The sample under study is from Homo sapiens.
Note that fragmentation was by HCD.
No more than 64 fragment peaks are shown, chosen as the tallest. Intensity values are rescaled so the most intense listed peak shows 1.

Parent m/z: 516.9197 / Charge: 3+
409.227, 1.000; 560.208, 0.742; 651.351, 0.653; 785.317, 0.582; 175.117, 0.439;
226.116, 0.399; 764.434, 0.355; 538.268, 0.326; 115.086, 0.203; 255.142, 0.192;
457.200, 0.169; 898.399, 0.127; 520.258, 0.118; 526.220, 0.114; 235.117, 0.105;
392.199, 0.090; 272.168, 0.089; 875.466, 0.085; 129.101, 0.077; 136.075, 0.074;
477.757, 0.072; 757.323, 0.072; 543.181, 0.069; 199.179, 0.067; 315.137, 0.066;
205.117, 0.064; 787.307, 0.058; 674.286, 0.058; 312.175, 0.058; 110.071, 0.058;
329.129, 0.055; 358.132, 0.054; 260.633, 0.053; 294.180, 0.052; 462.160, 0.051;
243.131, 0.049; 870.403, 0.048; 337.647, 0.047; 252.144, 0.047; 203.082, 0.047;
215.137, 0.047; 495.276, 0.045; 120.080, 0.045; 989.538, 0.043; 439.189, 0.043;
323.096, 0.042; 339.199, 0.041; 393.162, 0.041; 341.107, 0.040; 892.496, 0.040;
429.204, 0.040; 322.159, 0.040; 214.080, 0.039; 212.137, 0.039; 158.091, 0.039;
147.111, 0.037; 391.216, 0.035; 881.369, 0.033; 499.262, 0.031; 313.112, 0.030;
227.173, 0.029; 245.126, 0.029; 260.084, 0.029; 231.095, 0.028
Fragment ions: 175.117: y1 +R, 312.175: y2 +H, 409.227: y3 +P, 205.117: y3^2, 538.268: y4 +E, 651.351: y5 +L, 764.434: y6 +L, 892.496: y7 +Q, 989.538: y8 +P, 495.276: y8^2, 214.080: b2 +[+42.0106]-NG, 560.208: b5 +SVC[+57.0215], 785.317: b7 +PQ, 898.399: b8 +L, 158.091: y1-NH3, 391.216: y3-H2O, 392.199: y3-NH3, 520.258: y4-H2O, 260.633: y4-H2O^2, 875.466: y7-NH3, 543.181: b5-NH3, 881.369: b8-NH3, 757.323: a7, 870.403: a8, 199.179: internal-LL-CO, 215.137: internal-LE-CO, 226.116: internal-PQ, 227.173: internal-LL, 235.117: internal-PH, 243.131: internal-LE, 339.199: internal-PQL, 110.071: immonium H
Putative peptide: [+42.0106]-NGSVC[+57.0215]PQLLEPHR 99%
Chemical formula: C65H105N21O21S | Theoretical neutral mass: 1547.7515 Da | Explained intensity: 74% | Cleavages seen: 9 of 12 | Protein's organism: Homo sapiens | Precursor neutral mass: 1547.737 Da | Stretches of unproven order: N1-G2, S3-C5